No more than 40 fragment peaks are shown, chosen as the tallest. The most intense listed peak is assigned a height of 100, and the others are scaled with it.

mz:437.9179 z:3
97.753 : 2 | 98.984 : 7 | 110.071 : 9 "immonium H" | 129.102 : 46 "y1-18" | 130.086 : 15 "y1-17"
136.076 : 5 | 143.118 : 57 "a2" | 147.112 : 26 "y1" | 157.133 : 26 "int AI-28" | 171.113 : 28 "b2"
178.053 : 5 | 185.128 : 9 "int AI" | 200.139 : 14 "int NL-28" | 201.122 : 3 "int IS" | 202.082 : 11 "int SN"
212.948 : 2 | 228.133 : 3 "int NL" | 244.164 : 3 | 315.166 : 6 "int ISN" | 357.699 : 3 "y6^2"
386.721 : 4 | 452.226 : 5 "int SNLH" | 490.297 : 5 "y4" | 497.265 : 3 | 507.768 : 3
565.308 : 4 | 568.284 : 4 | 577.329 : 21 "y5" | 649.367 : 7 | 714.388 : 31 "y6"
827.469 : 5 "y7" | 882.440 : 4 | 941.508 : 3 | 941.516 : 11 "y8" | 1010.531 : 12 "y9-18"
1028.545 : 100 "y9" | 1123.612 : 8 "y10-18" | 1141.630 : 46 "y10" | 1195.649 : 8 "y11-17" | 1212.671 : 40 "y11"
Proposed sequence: VAISNLHSNTKK
Estimated probability: 99%
Mods: none; Calculated monoisotopic mass: 1310.7306 Da; Intensity explained: 91%; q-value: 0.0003; Precursor neutral mass: 1310.732 Da; Residues whose order the peaks leave open: N9-K11

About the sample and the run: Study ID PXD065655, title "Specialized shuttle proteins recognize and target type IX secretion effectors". The specimen is from Flavobacterium johnsoniae. Experimental condition: strain: CJ1827 (streptomycin-resistant derivative of ATCC 17061); material: cell lysate; medium: Casitone Yeast Extract (CYE); extract: anti-GFP co-immunoprecipitation after DSSO cross-linking. The protease here was trypsin. MS/MS acquired on Q Exactive Plus. Where isotope peaks gave a fragment's charge, it was converted to its singly charged m/z.